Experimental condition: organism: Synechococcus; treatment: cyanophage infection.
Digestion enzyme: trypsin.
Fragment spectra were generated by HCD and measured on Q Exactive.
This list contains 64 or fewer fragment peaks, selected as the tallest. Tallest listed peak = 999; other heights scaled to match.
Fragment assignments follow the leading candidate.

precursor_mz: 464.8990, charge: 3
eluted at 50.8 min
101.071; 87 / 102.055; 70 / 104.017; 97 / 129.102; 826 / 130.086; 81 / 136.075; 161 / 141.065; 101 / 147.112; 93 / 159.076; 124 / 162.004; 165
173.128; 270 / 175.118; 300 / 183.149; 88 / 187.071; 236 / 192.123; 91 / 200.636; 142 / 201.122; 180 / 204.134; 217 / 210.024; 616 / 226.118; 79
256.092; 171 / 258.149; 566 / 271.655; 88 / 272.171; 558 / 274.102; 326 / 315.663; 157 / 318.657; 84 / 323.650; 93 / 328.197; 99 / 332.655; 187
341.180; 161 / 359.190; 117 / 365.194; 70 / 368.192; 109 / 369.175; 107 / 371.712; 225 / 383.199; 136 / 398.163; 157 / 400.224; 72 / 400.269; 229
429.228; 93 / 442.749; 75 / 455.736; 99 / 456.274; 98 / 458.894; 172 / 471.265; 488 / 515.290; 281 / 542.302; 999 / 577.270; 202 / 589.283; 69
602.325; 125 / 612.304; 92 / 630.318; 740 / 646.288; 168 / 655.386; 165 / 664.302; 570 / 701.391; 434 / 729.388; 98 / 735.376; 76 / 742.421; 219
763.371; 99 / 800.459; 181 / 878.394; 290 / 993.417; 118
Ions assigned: y1 +R at 175.118, y2 +P at 272.171, y3 +K at 400.269, y3^2 at 200.636, y4 +D at 515.290, y4^2 at 258.149, y5 +D at 630.318, y5^2 at 315.663, y6 +V at 729.388, y6^2 at 365.194, b4 at 577.270, b5 +S at 664.302, b5^2 at 332.655, b6 +V at 763.371, b7 +D at 878.394, b8 +D at 993.417, y3-NH3^2 at 192.123, y5-H2O at 612.304, b5-H2O at 646.288, b5-H2O^2 at 323.650, a6 at 735.376, precursor-H2O^3 at 458.894, int(DKP) at 341.180, imm. Q at 101.071, imm. E at 102.055, imm. Y at 136.075
Sequence: YRQESVDDKPR (almost certain, 99%)
Modifications: none
Chemical formula: C58H93N19O21
Precursor mass error: -3.0 ppm
Bonds covered: 7 of 10
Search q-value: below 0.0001
Neutral mass: 1391.675 Da
Residues whose order the peaks leave open: Y1-E4